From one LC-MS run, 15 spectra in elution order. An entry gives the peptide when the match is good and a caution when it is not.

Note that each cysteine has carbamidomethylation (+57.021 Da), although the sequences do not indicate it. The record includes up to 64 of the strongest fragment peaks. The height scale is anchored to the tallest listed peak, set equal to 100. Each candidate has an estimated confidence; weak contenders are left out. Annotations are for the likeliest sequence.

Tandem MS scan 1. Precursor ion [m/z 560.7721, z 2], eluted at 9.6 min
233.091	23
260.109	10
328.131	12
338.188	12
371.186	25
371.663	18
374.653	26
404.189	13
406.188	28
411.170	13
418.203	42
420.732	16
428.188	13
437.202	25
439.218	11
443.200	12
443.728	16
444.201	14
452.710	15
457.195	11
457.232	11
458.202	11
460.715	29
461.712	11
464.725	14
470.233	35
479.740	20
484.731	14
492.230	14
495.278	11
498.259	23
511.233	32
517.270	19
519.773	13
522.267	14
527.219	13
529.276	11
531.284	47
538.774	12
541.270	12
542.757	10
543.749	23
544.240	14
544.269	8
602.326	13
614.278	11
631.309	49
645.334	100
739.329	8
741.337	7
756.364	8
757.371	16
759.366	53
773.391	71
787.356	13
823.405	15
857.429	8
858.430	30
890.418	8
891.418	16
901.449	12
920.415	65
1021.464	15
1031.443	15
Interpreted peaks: y3 = 418.203, b4-H2O = 458.202, y7++ = 460.715, int. QNLN = 470.233, y8++ = 511.233, y4 = 531.284, y5 = 645.334, y6-NH3 = 756.364, y6 = 773.391, y7 = 920.415, y8 = 1021.464
Peptide: VTM(ox)QNLND(me)R
Match probability: 80%
Other contenders: VTM(ox)QNLNDR(me) (confidence 10%)
Same sequence; the site is what is uncertain.

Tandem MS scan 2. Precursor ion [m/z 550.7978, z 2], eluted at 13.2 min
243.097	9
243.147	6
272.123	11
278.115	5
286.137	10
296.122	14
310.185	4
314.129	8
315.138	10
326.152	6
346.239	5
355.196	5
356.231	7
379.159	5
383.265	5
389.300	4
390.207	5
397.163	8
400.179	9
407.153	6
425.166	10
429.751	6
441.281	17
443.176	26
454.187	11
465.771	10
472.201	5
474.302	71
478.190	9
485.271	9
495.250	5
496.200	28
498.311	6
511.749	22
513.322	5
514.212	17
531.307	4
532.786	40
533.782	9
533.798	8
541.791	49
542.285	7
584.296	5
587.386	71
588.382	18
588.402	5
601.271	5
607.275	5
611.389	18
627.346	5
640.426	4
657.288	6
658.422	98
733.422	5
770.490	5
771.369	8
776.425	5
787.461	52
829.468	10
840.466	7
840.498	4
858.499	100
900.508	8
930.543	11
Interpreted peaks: b2 = 243.097, int. AAE = 272.123, a3 = 286.137, b3-H2O = 296.122, b3 = 314.129, y3 = 346.239, b4-H2O = 425.166, y9++ = 429.751, b4 = 443.176, y5 = 474.302, b5-H2O = 496.200, b5 = 514.212, p-H2O++ = 541.791, p-NH3++ = 542.285, y6 = 587.386, y7 = 658.422, y8 = 787.461, y9-H2O = 840.498, y9 = 858.499
Peptide: (ac)-EAAEALGAAKK
Match probability: 60%
Other contenders: something unlisted (confidence 40%)

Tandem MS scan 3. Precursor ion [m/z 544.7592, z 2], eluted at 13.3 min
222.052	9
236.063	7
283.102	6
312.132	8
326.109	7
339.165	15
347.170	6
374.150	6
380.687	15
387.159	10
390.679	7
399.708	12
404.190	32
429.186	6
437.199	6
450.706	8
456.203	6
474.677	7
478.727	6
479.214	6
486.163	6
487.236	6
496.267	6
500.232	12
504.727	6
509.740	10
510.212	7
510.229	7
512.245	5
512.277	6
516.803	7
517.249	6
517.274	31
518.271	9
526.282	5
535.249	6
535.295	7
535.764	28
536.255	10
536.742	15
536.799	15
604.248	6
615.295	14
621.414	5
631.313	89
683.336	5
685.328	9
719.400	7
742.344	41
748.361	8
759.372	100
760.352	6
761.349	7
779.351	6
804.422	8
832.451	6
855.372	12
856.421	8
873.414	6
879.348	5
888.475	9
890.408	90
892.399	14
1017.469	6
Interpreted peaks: b3-H2O = 312.132, int. MQN = 374.150, y3-NH3 = 387.159, y3 = 404.190, y7-NH3++ = 437.199, y8-H2O++ = 487.236, y4 = 517.274, p-H2O++ = 535.764, p-NH3++ = 536.255, y5 = 631.313, b6 = 685.328, y6-NH3 = 742.344, y6 = 759.372, y7 = 890.408
Peptide: (+26)-ATMQNLNDR
Match probability: 75%
Other contenders: something unlisted (confidence 25%)

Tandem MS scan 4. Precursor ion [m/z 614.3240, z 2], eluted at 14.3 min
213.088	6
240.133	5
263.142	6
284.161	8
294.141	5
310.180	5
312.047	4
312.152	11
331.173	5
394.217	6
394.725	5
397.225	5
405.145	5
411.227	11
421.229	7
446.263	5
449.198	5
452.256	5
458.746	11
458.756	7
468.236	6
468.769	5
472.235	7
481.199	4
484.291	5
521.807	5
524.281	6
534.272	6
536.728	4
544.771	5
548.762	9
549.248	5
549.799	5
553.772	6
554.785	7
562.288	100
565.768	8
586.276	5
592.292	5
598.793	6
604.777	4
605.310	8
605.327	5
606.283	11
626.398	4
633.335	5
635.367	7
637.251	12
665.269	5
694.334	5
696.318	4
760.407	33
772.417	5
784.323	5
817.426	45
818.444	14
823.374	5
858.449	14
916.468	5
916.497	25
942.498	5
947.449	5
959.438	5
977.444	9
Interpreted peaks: b2 = 213.088, a3 = 284.161, b3-H2O = 294.141, b3 = 312.152, b4 = 411.227, y3 = 421.229, y8++ = 458.756, b5 = 468.236, p-H2O++ = 605.327, b7 = 694.334, y6 = 760.407, y7 = 817.426, y8 = 916.497
Peptide: (+26)-EGVVGPELHHK
Match probability: 50%
Other contenders: something unlisted (confidence 50%)

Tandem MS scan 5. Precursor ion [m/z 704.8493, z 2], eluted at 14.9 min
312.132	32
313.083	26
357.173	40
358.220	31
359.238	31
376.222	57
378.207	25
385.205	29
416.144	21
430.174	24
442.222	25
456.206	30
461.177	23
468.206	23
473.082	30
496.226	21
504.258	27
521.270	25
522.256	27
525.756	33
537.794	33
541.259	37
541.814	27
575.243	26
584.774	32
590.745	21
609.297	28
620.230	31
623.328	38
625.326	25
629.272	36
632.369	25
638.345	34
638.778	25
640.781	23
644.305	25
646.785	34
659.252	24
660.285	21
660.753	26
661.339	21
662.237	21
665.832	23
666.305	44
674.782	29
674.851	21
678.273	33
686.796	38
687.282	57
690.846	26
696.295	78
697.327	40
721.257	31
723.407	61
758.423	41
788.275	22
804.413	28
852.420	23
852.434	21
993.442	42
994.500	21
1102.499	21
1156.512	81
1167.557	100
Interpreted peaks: nothing assigned
Peptide: none found

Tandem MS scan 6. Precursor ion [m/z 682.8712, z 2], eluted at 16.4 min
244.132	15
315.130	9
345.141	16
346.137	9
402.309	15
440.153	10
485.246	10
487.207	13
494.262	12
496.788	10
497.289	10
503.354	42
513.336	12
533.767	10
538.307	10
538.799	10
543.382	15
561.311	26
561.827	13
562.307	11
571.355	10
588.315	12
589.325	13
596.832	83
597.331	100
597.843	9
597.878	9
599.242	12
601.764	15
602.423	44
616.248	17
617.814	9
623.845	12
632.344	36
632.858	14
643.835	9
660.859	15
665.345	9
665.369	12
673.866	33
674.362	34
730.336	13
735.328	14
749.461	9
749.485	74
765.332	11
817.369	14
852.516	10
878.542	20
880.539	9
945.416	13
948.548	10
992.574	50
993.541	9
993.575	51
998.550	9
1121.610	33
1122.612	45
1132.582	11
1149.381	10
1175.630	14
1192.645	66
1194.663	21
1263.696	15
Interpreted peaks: b3 = 244.132, int. AEN = 315.130, y3 = 402.309, b5 = 487.207, y8++ = 496.788, y8++ M+1 = 497.289, y4 = 503.354, y9++ = 561.311, y10-NH3++ = 588.315, y10++ = 596.832, y10++ M+1 = 597.331, b6-NH3 = 599.242, y5 = 602.423, b6 = 616.248, y11-NH3++ = 623.845, y11++ = 632.344, p-H2O++ = 673.866, p-NH3++ = 674.362, y6 = 749.485, y7 = 878.542, b9-H2O = 945.416, y8 = 992.574, y8 M+1 = 993.575, y9 = 1121.610, y9 M+1 = 1122.612, y10-NH3 = 1175.630, y10 = 1192.645, y11 = 1263.696
Peptide: TAAENEFVTLK(me)K
Match probability: 80%
Other contenders: TAAENEFVTLKK(me) (confidence 10%)
Same sequence; the site is what is uncertain.

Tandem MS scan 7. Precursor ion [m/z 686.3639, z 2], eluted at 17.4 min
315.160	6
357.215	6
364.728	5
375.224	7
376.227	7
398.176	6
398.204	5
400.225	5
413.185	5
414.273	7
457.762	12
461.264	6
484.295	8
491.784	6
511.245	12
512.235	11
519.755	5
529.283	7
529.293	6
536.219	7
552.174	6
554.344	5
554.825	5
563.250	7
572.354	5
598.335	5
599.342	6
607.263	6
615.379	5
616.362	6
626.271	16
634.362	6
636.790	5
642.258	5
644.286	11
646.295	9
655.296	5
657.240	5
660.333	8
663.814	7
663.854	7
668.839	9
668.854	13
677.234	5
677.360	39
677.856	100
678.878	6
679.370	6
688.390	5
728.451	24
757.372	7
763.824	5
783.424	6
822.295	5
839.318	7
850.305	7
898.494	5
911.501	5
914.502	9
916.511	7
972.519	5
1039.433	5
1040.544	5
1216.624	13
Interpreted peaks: nothing assigned
Peptide: not identified

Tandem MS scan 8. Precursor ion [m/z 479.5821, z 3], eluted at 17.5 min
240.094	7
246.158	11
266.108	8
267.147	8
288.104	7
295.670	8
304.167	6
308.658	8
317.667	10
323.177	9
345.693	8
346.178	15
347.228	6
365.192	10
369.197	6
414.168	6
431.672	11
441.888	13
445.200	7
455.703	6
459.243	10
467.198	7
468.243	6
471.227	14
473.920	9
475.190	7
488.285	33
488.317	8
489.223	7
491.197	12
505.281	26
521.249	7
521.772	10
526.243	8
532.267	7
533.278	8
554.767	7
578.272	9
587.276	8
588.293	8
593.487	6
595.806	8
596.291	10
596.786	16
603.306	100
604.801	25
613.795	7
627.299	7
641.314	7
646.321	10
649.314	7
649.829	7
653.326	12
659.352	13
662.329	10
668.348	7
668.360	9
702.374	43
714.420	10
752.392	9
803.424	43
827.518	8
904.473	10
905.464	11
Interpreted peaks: y2 = 246.158, b5++ = 267.147, b6-H2O++ = 308.658, b6++ = 317.667, p-NH3+++ = 473.920, y4 = 488.285, b5 = 533.278, y5 = 603.306, y11-H2O++ = 604.801, y6 = 702.374, y7 = 803.424, y8 = 904.473
Peptide: (+26)-LAQGHTTVDELAR
Match probability: 65%
Other contenders: something unlisted (confidence 35%)

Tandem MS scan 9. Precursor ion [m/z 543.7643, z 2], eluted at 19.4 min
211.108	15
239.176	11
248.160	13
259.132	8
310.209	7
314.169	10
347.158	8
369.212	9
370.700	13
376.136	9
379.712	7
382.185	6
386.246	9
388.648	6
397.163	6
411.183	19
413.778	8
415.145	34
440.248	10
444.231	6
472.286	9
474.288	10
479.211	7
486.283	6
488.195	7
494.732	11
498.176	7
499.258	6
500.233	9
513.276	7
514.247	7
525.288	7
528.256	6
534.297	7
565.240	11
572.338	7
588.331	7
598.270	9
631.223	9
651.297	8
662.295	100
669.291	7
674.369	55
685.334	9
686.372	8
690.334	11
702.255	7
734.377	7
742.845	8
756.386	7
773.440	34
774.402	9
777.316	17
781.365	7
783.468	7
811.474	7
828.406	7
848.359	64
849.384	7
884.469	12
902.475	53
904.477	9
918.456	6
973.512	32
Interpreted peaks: b2 = 239.176, y2 = 248.160, b3 = 310.209, int. DPSD = 415.145, y5 = 565.240, y6 = 662.295, y7 = 777.316, y8 = 848.359
Peptide: (+26)-VLADPSDDTK
Match probability: 80%
Other contenders: something unlisted (confidence 20%)

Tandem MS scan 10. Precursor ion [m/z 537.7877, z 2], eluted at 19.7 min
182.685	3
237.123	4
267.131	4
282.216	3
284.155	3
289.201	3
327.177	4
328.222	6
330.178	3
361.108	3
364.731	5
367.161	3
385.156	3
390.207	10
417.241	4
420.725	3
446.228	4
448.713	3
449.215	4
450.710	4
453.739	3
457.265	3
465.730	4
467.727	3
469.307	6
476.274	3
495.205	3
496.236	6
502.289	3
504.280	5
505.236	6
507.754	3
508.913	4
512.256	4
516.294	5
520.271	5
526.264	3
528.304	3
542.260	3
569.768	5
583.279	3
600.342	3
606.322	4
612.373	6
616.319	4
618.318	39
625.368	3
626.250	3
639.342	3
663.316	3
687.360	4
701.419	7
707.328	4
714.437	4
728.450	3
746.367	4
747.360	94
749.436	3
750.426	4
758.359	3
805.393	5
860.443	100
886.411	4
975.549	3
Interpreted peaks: nothing assigned
Peptide: no confident match

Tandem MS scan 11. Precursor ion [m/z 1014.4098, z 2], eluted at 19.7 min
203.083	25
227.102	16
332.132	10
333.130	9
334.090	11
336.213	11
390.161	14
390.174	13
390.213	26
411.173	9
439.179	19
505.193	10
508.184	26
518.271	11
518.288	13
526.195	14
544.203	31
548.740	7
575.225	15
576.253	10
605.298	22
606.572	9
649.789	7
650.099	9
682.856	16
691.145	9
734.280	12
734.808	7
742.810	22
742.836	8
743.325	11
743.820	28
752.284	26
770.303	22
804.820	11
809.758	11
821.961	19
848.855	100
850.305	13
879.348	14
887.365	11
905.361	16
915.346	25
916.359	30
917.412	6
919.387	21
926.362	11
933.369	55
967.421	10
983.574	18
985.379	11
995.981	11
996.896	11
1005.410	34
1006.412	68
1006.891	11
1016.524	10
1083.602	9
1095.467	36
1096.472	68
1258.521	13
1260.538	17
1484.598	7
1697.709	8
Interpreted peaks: a2 = 203.083, int. PE = 227.102, b3 = 332.132, y4 = 390.213, b4-H2O = 411.173, int. PDPE = 439.179, int. DPEY = 505.193, y5 = 518.271, b5-H2O = 526.195, b5 = 544.203, y6 = 605.298, y13++ = 742.810, b7-H2O = 752.284, b7 = 770.303, y15++ = 848.855, b8-H2O = 915.346, y17-NH3++ = 919.387, b8 = 933.369, p-H2O++ = 1005.410, y10 = 1095.467, y11 = 1258.521
Peptide: (ac)-MGTPDPEYPDDYSQGGTR
Match probability: 35%
Other contenders: something unlisted (confidence 65%)

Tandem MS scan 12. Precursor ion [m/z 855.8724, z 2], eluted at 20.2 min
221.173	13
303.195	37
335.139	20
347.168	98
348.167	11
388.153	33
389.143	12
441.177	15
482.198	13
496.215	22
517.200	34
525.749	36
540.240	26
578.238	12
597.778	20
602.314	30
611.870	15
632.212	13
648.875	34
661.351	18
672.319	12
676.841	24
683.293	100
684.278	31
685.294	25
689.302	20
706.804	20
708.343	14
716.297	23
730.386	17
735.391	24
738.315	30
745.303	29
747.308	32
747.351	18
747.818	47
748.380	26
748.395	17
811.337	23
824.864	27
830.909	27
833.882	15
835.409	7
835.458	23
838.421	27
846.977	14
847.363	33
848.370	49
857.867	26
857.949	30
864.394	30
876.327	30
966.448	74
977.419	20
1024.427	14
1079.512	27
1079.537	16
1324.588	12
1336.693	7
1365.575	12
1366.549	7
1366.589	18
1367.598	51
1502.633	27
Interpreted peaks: b3 = 388.153, b4 = 517.200, y11++ = 597.778, b5 = 632.212, y6 = 661.351, b6 = 745.303, y7 = 748.380, y8 = 835.409, p-NH3++ = 847.363, b7 = 876.327, y9 = 966.448, y10 = 1079.537
Peptide: (+26)-TEMEDLMSSKDDVGK
Match probability: 90%
Modifications: an acetaldehyde adduct on the N-terminus | Error: -10.8 ppm | Matched intensity: 20% | Bonds covered: 7 of 14 | Species: Homo sapiens

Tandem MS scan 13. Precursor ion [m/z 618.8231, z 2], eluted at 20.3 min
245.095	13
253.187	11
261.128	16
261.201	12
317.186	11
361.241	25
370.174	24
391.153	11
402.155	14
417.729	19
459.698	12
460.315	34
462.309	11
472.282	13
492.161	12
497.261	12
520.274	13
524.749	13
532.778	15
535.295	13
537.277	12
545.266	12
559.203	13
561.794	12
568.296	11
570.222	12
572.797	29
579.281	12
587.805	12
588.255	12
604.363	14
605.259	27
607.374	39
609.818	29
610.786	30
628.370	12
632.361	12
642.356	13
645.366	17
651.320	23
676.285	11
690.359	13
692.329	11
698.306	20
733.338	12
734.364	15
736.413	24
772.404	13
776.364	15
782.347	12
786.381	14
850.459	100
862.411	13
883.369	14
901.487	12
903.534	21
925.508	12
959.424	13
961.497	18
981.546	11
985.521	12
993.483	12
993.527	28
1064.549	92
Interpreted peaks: y3 = 361.241, y4 = 460.315, y8++ = 497.261, y9++ = 532.778, y10++ = 568.296, y5 = 607.374, p-H2O++ = 609.818, y6 = 736.413, y7 = 850.459, b9-H2O = 959.424, y8 = 993.527, y9 = 1064.549
Peptide: TAAE(me)NEFVTLK
Match probability: 90%
Modifications: methylation on E4 | Error: -6.6 ppm | Matched intensity: 36% | Bonds covered: 8 of 10

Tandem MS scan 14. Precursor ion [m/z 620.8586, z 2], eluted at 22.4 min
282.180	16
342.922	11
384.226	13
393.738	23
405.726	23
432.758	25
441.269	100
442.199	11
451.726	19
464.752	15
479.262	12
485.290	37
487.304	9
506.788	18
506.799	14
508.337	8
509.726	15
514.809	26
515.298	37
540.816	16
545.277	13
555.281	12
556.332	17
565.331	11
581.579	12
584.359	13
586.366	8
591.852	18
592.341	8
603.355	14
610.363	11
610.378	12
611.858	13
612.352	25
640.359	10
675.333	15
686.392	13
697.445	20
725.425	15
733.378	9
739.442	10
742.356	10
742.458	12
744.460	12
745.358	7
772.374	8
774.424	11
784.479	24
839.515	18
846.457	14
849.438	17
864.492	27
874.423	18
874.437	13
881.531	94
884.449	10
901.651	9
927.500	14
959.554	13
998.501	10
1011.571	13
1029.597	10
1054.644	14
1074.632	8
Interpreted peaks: nothing assigned
Peptide: unknown

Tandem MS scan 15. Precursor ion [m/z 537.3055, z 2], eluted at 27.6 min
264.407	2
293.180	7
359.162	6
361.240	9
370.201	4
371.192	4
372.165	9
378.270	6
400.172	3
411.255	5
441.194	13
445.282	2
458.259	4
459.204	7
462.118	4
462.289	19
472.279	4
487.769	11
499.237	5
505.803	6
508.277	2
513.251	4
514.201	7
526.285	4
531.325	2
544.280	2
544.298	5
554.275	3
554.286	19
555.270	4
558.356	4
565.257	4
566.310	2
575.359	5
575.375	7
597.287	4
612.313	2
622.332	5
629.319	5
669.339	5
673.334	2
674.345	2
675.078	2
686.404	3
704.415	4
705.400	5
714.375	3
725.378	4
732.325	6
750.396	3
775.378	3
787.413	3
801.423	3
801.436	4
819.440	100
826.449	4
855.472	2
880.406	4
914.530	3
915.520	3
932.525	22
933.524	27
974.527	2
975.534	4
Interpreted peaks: y3 = 361.240, int. DELT = 459.204, y4 = 462.289, b4 = 499.237, y5 = 575.375, b5 = 612.313, y6-H2O = 686.404, y6 = 704.415, y7-H2O = 801.436, y7 = 819.440, b7 = 826.449, y8 = 932.525
Peptide: (ac)-VLDELTLTK
Match probability: 85%
Other contenders: something unlisted (confidence 15%)
Modifications: acetylation on the N-terminus | Error: -4.8 ppm | Matched intensity: 42% | Bonds covered: 7 of 8 | Species: Homo sapiens

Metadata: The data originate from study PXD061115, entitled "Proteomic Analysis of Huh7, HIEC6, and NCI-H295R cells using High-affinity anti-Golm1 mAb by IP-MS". Sample origin: Homo sapiens. Recorded for this sample: strain: HIEC-6; treatment: anti-Golm1 (GP73) antibody pull-down; extract: immunoprecipitation. Digestion protease: trypsin. Spectrometer: Bruker Daltonics timsTOF series.